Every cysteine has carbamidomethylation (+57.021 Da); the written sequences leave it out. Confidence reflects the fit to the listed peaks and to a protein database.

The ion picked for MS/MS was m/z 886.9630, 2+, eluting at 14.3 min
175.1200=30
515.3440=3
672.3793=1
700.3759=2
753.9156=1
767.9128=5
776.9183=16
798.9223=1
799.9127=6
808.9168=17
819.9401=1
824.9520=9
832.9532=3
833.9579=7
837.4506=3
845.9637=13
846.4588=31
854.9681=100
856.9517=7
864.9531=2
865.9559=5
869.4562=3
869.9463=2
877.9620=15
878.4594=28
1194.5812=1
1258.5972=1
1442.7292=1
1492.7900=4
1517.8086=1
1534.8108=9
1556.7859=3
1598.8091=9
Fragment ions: 175.12 y1; 515.34 y4; 672.38 a7; 700.38 b7; 799.91 b16^2; 854.97 prec-64^2; 877.96 prec-18^2; 878.46 prec-17^2; 1258.60 b13; 1442.73 b15; 1534.81 b16-64; 1598.81 b16
Shortlist:
1. SIGTANRPM[Oxidation]GAGEALRR (probable)
Error: +0.2 ppm | Bond coverage: 4 of 16 | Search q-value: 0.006 | Taxon: Homo sapiens | Measured neutral mass: 1771.911 Da | Residues the ladder does not order: S1-R7, P8-E13, A14-L15

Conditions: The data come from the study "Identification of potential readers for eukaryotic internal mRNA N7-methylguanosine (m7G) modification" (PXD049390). The sample is from Homo sapiens. Conditions of this sample: strain: HepG2; material: cell lysate; extract: biotinylated RNA probe streptavidin pull-down; fraction: gel band 03. Cleavage enzyme: trypsin. Spectra from Orbitrap Fusion Lumos.